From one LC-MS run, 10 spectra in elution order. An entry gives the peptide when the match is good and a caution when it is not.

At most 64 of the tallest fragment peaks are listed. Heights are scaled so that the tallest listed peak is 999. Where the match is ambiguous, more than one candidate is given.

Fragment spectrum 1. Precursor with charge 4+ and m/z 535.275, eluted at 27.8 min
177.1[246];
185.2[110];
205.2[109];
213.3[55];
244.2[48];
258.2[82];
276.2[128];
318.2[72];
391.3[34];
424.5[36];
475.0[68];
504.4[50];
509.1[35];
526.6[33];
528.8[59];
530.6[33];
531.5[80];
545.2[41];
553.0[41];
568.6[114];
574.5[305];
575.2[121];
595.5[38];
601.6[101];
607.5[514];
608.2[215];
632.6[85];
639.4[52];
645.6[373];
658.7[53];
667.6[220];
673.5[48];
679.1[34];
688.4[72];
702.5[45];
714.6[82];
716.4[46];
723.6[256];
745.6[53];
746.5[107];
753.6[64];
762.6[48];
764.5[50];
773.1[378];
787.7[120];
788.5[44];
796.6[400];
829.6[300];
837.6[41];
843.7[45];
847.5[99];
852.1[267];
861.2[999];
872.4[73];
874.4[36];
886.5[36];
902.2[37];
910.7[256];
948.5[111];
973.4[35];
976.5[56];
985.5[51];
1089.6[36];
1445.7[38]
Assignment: GFLVETDRDGVTTNKIDEK isolated at M+1 0.99
Mods: none
Order taken from the database: G1-F2, T6-D9, G10-V11, E18-K19
Labelled peaks:
y2 +EK 276.2
y3 +D 391.3
y4 +I 504.4
y5 +K 632.6
y6 +N 746.5
y7 +T 847.5
y7^2 424.5
y8 +T 948.5
y8^2 475.0
y10^2 +GV 553.0
y14^2 796.6
y14^3 531.5
y15^2 +E 861.2
y15^3 574.5
y16^2 +V 910.7
y16^3 607.5
b2 +GF 205.2
b3 +L 318.2
b11^2 595.5
b14^2 +TTN 753.6
y2-H2O 258.2
y14-H2O^2 787.7
y15-H2O^2 852.1
a2 177.1
y11-H2O^2 or y16-H2O^3 601.6

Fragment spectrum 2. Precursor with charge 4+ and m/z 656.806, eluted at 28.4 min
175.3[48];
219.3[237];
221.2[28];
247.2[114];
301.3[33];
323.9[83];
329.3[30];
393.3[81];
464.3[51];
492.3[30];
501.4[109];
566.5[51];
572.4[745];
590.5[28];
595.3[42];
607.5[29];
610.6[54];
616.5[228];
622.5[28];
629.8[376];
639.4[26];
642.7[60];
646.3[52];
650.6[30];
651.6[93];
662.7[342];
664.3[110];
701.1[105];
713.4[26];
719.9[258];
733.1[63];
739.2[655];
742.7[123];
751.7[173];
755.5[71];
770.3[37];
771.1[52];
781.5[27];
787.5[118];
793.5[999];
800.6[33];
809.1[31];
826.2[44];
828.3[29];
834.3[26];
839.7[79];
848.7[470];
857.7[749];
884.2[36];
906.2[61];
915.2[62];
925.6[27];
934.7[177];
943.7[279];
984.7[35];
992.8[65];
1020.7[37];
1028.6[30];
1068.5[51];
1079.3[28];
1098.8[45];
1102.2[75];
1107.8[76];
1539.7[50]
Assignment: FVYGGDVGDPDAEPSRLSDAERDR isolated at M+1 0.99
Mods: none
Order taken from the database: G5-D6, A12-E13, P14-D19, A20-D23
Labelled peaks:
y1 +R 175.3
y5 646.3
y5^2 323.9
y11^2 651.6
y13^2 +AE 751.7
y13^3 501.4
y14^2 +D 809.1
y15^2 +P 857.7
y15^3 572.4
y16^2 +D 915.2
y17^2 +G 943.7
y17^3 629.8
y18^3 +V 662.7
y20^2 +GD 1079.3
y20^3 719.9
y21^2 +G 1107.8
y21^3 739.2
y23^3 +VY 826.2
b2 +FV 247.2
b6 639.4
y17-H2O^2 934.7
a2 219.3
y19^3 or b14-H2O^2 701.1
y13-H2O^2 or y13-NH3^2 742.7
y22-NH3^3 or y22-H2O^3 787.5
y7 or y15-H2O^2 848.7

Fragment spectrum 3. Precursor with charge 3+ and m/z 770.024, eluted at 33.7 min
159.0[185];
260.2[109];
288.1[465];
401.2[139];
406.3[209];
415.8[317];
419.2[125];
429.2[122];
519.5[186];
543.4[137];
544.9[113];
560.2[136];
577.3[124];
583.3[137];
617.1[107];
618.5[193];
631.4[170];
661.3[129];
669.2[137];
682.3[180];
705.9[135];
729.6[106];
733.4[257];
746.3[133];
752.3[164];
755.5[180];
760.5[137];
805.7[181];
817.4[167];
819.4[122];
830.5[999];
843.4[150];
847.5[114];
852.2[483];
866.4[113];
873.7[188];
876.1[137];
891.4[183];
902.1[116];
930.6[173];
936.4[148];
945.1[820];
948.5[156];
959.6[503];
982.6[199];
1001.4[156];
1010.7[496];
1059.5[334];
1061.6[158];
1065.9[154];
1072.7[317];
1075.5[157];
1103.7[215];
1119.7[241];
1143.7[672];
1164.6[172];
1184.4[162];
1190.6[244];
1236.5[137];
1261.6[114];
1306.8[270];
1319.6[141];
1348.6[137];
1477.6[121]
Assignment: TGEMWGSDHYALEPDVITSAK isolated at M+1 0.99
Mods: none
Order taken from the database: G2-E3, G6-H9, D15-V16, T18-K21
Labelled peaks:
y4 406.3
y5 +I 519.5
y7 +DV 733.4
y8 +P 830.5
y8^2 415.8
y9 +E 959.6
y10 +L 1072.7
y11 +A 1143.7
y12 +Y 1306.8
y16^2 852.2
y17^2 +W 945.1
y18^2 +M 1010.7
y20^2 +GE 1103.7
b3 +TGE 288.1
b4 +M 419.2
b9 1001.4
b10 +Y 1164.6
b12 +AL 1348.6
b13 +E 1477.6
b4-H2O 401.2
a5 577.3
a3 or y5^2 260.2
y6 or b11^2 618.5

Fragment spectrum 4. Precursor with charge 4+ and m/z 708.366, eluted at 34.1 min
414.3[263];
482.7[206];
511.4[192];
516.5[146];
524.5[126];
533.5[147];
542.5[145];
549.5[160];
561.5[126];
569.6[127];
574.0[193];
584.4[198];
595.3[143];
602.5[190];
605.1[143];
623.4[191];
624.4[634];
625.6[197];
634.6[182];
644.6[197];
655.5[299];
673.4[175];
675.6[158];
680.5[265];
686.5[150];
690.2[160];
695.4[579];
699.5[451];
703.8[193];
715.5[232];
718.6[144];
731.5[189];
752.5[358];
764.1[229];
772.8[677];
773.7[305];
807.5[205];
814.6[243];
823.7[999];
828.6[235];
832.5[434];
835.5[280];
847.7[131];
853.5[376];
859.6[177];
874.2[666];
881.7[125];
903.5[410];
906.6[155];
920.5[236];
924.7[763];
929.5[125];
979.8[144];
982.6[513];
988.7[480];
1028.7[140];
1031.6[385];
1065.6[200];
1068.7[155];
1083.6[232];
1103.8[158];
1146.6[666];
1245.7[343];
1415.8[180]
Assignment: KGIDPIAGTETTTEGLVDQATEIRDAK isolated at M+1 0.99
Mods: none
Order taken from the database: K1-D4, G15-L16, I23-K27
Labelled peaks:
y5 602.5
y6 +E 731.5
y7 +T 832.5
y8 +A 903.5
y9 +Q 1031.6
y9^2 516.5
y10 +D 1146.6
y10^2 574.0
y11 +V 1245.7
y11^2 623.4
y13 +GL 1415.8
y14^2 +E 772.8
y15^2 +T 823.7
y16^2 +T 874.2
y17^2 +T 924.7
y21^2 1103.8
b4 414.3
b5 +P 511.4
b6 +I 624.4
b7 +A 695.4
b8 +G 752.5
b9 +T 853.5
b10 +E 982.6
b11 +T 1083.6
b11^2 542.5
y5-H2O 584.4
y14-H2O^2 764.1
b9-H2O 835.5
b11-H2O 1065.6
b13-H2O^2 634.6
precursor-H2O^4 703.8
b6 M+1 625.6

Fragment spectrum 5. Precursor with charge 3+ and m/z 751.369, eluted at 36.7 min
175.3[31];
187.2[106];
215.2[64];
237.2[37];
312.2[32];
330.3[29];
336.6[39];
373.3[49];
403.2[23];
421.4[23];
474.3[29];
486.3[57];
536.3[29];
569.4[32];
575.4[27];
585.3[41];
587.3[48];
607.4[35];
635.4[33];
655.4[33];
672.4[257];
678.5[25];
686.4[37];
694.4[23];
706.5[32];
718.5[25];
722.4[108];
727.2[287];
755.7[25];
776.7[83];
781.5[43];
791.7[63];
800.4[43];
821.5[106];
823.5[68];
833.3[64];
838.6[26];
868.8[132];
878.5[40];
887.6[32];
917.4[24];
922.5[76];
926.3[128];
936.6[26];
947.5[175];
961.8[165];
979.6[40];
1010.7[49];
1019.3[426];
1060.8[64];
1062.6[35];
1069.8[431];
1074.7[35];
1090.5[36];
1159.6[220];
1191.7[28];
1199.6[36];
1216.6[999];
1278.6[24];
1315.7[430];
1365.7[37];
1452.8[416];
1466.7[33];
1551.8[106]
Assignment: ITDADALVHVGPDFQPWVDR isolated at M+1 0.90
Mods: none
Order taken from the database: Q15-P16, W17-D19
Labelled peaks:
y1 +R 175.3
y4 +WVD 575.4
y6 +QP 800.4
y7 +F 947.5
y7^2 474.3
y8 +D 1062.6
y9 +P 1159.6
y10 +G 1216.6
y11 +V 1315.7
y12 +H 1452.8
y12^2 727.2
y13 +V 1551.8
y13^2 776.7
y14^2 +L 833.3
y15^2 +A 868.8
y16^2 +D 926.3
y17^2 +A 961.8
y18^2 +D 1019.3
y19^2 +T 1069.8
b2 +IT 215.2
b3 +D 330.3
b6 +ADA 587.3
b9 +LVH 936.6
y5-NH3 655.4
y10-NH3 1199.6
b3-H2O 312.2
b6-H2O 569.4
a2 187.2
a4 373.3
y5 or a7 672.4

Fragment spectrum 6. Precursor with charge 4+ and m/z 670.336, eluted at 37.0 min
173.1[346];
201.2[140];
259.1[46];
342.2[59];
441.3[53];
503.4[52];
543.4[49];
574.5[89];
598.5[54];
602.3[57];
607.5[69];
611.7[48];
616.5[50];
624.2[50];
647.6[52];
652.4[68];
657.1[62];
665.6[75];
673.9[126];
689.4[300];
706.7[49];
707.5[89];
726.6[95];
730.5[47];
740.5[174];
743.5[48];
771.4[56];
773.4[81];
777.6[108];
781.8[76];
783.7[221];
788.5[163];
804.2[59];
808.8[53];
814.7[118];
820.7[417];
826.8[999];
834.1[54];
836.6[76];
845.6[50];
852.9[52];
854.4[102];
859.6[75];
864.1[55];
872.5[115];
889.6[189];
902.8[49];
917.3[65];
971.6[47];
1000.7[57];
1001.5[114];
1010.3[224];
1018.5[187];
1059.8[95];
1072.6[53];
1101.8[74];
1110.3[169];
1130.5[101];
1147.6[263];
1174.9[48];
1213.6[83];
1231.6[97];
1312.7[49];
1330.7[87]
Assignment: TVEETVGEKVEETVEETVGEKVEK isolated at M+1 0.99
Mods: none
Order taken from the database: T1-V2, G7-K9, T13-V14, G19-E20, K21-K24
Labelled peaks:
y4 503.4
y6 +GE 689.4
y7 +V 788.5
y8 +T 889.6
y9 +E 1018.5
y10 +E 1147.6
y10^2 574.5
y15^2 852.9
y18^2 +GEK 1010.3
y19^2 +V 1059.8
y20^2 +T 1110.3
y20^3 740.5
y21^3 +E 783.7
y22^3 +E 826.8
b2 +TV 201.2
b10 1072.6
b12 +EE 1330.7
y2-NH3 259.1
y7-NH3 771.4
y8-NH3 872.5
y10-NH3 1130.5
b4-H2O 441.3
b12-H2O 1312.7
b13-H2O^2 707.5
a2 173.1
y9-NH3 or y18-NH3^2 1001.5

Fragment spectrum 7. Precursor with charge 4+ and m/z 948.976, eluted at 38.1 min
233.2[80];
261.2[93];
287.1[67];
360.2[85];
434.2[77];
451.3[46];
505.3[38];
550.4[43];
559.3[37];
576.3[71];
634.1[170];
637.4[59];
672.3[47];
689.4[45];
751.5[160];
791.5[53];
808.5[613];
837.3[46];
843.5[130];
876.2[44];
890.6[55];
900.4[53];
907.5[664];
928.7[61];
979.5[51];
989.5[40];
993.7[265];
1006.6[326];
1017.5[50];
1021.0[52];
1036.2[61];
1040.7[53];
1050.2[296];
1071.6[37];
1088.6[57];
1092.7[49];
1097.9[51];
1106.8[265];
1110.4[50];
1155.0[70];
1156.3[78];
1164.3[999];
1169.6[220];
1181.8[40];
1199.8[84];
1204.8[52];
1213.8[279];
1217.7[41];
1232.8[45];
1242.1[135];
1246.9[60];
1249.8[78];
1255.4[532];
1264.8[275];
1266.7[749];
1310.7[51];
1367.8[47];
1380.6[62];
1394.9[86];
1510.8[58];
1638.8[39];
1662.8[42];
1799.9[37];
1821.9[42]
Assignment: D[Carbamidomethyl]NFAALKEAAEETTNHGELLDVTPYVVGNSVYLR 0.65; alternatively anything else 0.35
Labelled peaks:
y3 +YLR 451.3
y4 +V 550.4
y5 +S 637.4
y6 +N 751.5
y7 +G 808.5
y8 +V 907.5
y9 +V 1006.6
y11 +PY 1266.7
y11^2 634.1
y12 +T 1367.8
b2 +D[Carbamidomethyl]N 287.1
b3 +F 434.2
b4 +A 505.3
b5 +A 576.3
b6 +L 689.4
b9 +KEA 1017.5
b10 +A 1088.6
b11 +E 1217.7
b15 1662.8
b16 +H 1799.9
b16^2 900.4
b18^2 +GE 993.7
b19^2 +L 1050.2
b20^2 +L 1106.8
b21^2 +D 1164.3
b22^2 +V 1213.8
b23^3 +T 843.5
y8-NH3 890.6
y11-NH3 1249.8
b5-NH3 559.3
b6-NH3 672.3
b10-NH3 1071.6
b23-H2O^2 1255.4

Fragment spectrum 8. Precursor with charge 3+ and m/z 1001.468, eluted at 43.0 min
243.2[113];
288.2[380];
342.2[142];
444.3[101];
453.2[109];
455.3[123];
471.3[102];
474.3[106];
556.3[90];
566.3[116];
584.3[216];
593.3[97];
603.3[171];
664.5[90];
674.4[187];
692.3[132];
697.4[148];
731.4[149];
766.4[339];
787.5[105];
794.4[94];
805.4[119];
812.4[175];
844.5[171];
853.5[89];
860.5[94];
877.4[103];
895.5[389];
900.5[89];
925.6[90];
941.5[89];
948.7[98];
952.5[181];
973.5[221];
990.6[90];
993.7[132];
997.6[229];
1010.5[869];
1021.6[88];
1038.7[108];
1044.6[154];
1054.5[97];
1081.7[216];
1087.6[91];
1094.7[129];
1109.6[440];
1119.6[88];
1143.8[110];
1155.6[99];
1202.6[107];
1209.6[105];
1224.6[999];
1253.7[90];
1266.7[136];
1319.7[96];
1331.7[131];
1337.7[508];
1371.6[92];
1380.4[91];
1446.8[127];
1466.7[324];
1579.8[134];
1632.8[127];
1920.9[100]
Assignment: GVYSEGVLFEPDELEIDVDEYEADIR isolated at M+1 0.99
Mods: none
Order taken from the database: G1-G6, P11-E13, A23-D24, I25-R26
Labelled peaks:
y2 +IR 288.2
y4 +AD 474.3
y5 +E 603.3
y6 +Y 766.4
y7 +E 895.5
y8 +D 1010.5
y9 +V 1109.6
y10 +D 1224.6
y11 +I 1337.7
y12 +E 1466.7
y13 +L 1579.8
y16 +PDE 1920.9
y19^2 +LFE 1155.6
b6 593.3
b7 +V 692.3
b8 +L 805.4
b9 +F 952.5
y7-H2O 877.4
y11-H2O 1319.7
b7-H2O 674.4
b8-H2O 787.5

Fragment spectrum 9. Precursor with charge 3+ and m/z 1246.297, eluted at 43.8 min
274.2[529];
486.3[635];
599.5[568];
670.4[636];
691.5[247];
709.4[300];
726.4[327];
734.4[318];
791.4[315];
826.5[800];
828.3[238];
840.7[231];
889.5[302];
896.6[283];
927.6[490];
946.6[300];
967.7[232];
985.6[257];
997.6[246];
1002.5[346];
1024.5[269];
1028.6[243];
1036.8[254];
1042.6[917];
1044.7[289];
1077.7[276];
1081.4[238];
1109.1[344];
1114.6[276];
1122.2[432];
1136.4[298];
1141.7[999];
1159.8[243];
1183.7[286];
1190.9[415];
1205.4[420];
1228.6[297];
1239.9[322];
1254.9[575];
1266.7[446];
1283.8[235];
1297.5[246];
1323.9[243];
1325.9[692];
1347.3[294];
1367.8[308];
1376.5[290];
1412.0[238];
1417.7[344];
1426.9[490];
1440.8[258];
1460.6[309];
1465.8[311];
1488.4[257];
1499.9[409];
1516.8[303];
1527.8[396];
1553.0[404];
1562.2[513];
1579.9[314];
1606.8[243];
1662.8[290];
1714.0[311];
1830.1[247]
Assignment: IQLGNTVFEGENDVYLLDGETTALVDTGVALPDVR isolated at M+3 0.75; alternatively IQLGNTVFEGEN[Deamidated]DVYLLDGETTALVDTGVALPDVR isolated at M+2 0.25
Deamidation and a 13C precursor both add about 1 Da.
Labelled peaks, assuming the first:
y2 +VR 274.2
y4 +PD 486.3
y5 +L 599.5
y6 +A 670.4
y8 +GV 826.5
y9 +T 927.6
y10 +D 1042.6
y11 +V 1141.7
y12 +L 1254.9
y13 +A 1325.9
y14 +T 1426.9
y15 +T 1527.8
y17 +GE 1714.0
b7 726.4
b9 +FE 1002.5
b13 1417.7
b14 +V 1516.8
b15^2 +Y 840.7
b22^2 1205.4
b24^2 +AL 1297.5
b9-NH3 985.6
b15-NH3 1662.8
b7-NH3 or b13^2 709.4

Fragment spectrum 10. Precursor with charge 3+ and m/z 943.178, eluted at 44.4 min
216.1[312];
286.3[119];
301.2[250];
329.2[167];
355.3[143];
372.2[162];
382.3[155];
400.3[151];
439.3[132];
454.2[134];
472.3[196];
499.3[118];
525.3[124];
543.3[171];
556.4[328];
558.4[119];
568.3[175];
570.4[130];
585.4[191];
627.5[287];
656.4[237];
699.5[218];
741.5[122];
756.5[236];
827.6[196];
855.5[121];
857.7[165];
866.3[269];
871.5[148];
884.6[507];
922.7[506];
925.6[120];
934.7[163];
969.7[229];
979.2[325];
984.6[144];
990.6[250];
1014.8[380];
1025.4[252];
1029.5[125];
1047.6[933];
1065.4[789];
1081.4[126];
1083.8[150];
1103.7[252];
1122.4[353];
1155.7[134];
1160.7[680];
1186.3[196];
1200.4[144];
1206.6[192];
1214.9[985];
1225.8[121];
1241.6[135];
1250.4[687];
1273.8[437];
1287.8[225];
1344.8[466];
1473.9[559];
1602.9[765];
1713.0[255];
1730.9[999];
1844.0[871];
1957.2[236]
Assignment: TGGLAGEITAIIQEEALLYQE[Carbamidomethyl]APVKR 0.55; alternatively TGGLAGEITAIIQEEALLYQEAPVK[Carbamidomethyl]R 0.15; alternatively anything else 0.30
The site of the modification is ambiguous.
Labelled peaks, assuming the first:
y4 499.3
y5 +A 570.4
y6 +E[Carbamidomethyl] 756.5
y7 +Q 884.6
y8 +Y 1047.6
y9 +L 1160.7
y10 +L 1273.8
y11 +A 1344.8
y12 +E 1473.9
y13 +E 1602.9
y14 +Q 1730.9
y14^2 866.3
y15 +I 1844.0
y15^2 922.7
y16 +I 1957.2
y16^2 979.2
y17^2 +A 1014.8
y18^2 +T 1065.4
y20^2 +EI 1186.3
y21^2 +G 1214.9
y22^2 +A 1250.4
b3 +TGG 216.1
b4 +L 329.2
b5 +A 400.3
b8 +GEI 699.5
b10 +TA 871.5
b11 +I 984.6
b13 +IQ 1225.8
y8-H2O 1029.5
y14-H2O 1713.0
b5-H2O 382.3
b6-H2O 439.3
b7-H2O 568.3
a4 301.2
a5 372.2
a7 558.4

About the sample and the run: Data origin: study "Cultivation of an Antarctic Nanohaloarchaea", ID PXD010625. The sample: run type: fraction series; organism: Candidatus Nanohaloarchaeum antarcticus with Halorubrum lacusprofundi (enrichment co-culture); material: cells (whole cell protein extract); extract: SDS-PAGE gel slice, in-gel trypsin digest; fraction: gel slice below 52 kDa. Digest: trypsin. The spectra were recorded on Orbitrap Fusion Lumos. MS2 resolution: low (0.5 m/z tolerance).